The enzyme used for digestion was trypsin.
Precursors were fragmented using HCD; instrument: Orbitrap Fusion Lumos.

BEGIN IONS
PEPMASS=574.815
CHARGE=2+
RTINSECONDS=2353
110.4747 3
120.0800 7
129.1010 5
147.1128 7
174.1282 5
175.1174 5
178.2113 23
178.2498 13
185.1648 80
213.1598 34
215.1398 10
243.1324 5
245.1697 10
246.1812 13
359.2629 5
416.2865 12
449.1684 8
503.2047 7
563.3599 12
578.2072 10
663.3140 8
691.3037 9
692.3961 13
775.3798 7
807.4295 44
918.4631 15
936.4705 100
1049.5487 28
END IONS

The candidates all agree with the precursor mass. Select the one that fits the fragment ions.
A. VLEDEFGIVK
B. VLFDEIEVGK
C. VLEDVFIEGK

Candidate A. How many b and y ions match? 10 for A, 4 for B and 6 for C.

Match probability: 99%
Peak annotations:
| m/z | ion |
|---|---|
| 147.1128 | y1 |
| 246.1812 | y2 |
| 359.2629 | y3 |
| 416.2865 | y4 |
| 563.3599 | y5 |
| 692.3961 | y6 |
| 807.4295 | y7 |
| 936.4705 | y8 |
| 1049.5487 | y9 |
| 213.1598 | b2 |
| 129.1010 | y1-18 |
| 918.4631 | y8-18 |
| 185.1648 | a2 |
| 215.1398 | internal LE-28 |
| 243.1324 | internal LE |
| 449.1684 | internal DEFG |
| 120.0800 | immonium F |